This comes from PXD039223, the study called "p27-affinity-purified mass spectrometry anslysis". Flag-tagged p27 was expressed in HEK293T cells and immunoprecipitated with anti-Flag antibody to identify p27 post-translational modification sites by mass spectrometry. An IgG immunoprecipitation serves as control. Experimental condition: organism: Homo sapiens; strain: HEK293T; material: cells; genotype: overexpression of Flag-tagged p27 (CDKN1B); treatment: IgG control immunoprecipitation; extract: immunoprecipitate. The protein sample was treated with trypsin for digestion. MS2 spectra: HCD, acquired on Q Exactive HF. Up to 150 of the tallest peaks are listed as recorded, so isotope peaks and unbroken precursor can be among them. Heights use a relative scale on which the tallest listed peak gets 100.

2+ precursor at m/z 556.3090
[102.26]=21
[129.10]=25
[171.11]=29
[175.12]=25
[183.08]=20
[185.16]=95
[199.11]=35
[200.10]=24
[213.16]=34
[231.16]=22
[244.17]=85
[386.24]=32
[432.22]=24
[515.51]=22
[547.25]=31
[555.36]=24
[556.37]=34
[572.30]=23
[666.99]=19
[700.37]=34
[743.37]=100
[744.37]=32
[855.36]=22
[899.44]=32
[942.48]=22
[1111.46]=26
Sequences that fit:
#1 VLAQQADAAPK (near certain, 99%)
PTMs: none | Elemental formula: C48H82N14O16 | Cleavages seen: 5 of 10 | Precursor neutral mass: 1110.603 Da
Peak identities:
y1-H2O: 129.10
a2: 185.16
int(AQ): 200.10
b2: 213.16
y2: 244.17
y4: 386.24
y6: 572.30
y7: 700.37